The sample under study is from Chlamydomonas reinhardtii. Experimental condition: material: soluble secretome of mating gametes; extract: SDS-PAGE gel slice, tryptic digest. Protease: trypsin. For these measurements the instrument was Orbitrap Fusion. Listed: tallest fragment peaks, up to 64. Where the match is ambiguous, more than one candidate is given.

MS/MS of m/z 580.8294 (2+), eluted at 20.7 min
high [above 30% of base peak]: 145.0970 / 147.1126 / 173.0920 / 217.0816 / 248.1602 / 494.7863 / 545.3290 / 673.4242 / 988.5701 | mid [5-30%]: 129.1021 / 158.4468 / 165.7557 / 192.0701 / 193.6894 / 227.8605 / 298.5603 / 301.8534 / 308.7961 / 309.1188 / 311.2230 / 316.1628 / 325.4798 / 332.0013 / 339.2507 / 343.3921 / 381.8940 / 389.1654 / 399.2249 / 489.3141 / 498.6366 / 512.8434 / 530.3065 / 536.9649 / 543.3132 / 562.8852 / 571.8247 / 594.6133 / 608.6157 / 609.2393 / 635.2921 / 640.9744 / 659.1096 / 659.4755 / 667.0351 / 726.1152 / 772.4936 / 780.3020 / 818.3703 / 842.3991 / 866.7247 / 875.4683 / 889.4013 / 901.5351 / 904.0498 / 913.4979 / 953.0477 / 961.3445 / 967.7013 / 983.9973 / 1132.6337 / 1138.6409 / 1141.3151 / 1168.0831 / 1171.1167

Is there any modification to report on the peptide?
No reportable modification.

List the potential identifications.
1. TASEVKPTVTK, high

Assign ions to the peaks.
y1-H2O+ at 129.10 | a2+ at 145.10 | y1+ at 147.11 | b2+ at 173.09 | int(SE) at 217.08 | y2+ at 248.16 | b4+ at 389.17 | int(PTVT) at 399.22 | y9++ at 494.79 | y10++ at 530.31 | y5+ at 545.33 | precursor-H2O++ at 571.82 | y6+ at 673.42 | y7+ at 772.49 | y8+ at 901.54 | b9+ at 913.50 | y9+ at 988.57

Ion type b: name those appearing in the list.
b2, b4 and b9.

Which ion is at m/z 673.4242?
The ion observed at m/z 673.4242 is y6+. It represents the last 6 residues (KPTVTK), charge 1+.

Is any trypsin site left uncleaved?
Zero missed sites.

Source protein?
Transcriptional regulatory protein (CHLRE_02g097550v5, A0A2K3E242), residues 155 to 165.